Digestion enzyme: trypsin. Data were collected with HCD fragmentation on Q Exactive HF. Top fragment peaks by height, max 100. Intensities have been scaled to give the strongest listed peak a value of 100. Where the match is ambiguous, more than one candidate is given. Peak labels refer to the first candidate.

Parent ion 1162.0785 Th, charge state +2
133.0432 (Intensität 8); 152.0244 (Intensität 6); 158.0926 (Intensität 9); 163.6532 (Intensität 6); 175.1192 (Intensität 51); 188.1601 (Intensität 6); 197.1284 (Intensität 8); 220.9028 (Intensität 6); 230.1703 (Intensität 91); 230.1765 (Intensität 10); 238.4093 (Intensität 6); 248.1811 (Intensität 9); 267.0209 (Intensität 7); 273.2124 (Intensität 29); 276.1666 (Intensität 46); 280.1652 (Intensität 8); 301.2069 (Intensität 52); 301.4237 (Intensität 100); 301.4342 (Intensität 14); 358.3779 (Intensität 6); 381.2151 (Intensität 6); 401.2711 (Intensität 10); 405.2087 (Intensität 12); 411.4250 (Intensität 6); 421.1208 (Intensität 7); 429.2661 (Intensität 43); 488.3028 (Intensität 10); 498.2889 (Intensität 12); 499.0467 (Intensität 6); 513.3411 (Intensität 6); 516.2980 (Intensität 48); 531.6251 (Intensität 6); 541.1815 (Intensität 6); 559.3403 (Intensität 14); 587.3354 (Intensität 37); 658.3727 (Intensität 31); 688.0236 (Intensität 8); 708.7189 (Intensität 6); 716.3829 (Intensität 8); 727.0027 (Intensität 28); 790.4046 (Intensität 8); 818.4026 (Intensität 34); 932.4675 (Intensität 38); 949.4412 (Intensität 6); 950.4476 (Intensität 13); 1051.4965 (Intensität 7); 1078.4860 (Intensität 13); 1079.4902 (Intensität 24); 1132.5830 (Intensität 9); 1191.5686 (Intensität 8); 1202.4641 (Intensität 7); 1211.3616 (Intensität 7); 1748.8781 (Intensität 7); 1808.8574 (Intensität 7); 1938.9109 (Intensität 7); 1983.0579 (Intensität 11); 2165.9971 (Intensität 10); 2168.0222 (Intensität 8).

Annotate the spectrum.
175.1192  y1
276.1666  y2
405.2087  y3
932.4675  y8
1132.5830  y10
301.2069  b1
429.2661  b2
516.2980  b3
587.3354  b4
658.3727  b5
818.4026  b6
949.4412  b7
1078.4860  b8
1191.5686  b9
158.0926  y1-NH3
498.2889  b3-H2O
273.2124  a1
401.2711  a2
488.3028  a3
559.3403  a4
790.4046  a6
197.1284  PV internal
421.1208  C(+57.02)ME internal
133.0432  imm(C(cam))
230.1703  tag ion

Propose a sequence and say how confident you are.
- (+229.16)-AQSAAC(+57.02)MEISLPVTTEETR (prob. 0.99)

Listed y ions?
y1, y2, y3, y8 and y10.

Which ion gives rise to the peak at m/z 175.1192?
m/z 175.1192, ion y1, the last residue (R), charge 1+.